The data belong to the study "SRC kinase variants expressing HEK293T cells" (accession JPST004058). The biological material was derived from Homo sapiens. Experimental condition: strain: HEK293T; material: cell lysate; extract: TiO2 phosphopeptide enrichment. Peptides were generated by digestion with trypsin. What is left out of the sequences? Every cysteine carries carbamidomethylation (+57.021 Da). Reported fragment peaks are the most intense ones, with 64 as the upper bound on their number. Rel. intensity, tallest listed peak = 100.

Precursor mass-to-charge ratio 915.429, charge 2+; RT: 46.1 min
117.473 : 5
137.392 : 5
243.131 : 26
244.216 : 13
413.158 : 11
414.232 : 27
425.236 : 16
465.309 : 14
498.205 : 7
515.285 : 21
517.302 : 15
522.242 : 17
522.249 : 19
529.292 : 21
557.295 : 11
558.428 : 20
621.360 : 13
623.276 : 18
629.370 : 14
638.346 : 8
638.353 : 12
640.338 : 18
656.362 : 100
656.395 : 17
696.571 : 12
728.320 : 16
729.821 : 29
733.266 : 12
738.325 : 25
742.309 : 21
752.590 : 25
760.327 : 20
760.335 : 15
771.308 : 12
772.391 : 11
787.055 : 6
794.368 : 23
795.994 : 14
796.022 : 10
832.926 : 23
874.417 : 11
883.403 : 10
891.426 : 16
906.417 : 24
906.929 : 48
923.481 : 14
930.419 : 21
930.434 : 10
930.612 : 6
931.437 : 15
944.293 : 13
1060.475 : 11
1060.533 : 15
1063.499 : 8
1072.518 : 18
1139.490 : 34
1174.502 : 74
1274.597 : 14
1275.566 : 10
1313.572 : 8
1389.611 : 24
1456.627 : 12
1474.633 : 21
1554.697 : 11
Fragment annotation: 517.302 = y(4)+; 760.327 = y(5)+ +Y[Phospho]; 930.434 = y(7)+ +GI; 1174.502 = y(9)+ +DE; 1474.633 = y(12)+ +SNV; 794.368 = y(13)++ +L; 243.131 = b(2)+ +EL; 557.295 = b(5)+ +LSN; 656.362 = b(6)+ +V; 1313.572 = b(11)+; 1554.697 = b(13)+ +QL; 742.309 = y(5)-H2O+; 1456.627 = y(12)-H2O+; 425.236 = b(4)-H2O+; 638.353 = b(6)-H2O+; 883.403 = b(8)-NH3+; 906.417 = precursor-H2O++; 906.929 = precursor-NH3++; 414.232 = int(LSNV)
Sequence: ELLSNVDEGIY[Phospho]QLEK
Assignment confidence: almost certain
Mods: phosphorylation on Y11
Molecular formula: C77H125N18O31P
Explained intensity: 42%
Bonds covered: 8 of 14
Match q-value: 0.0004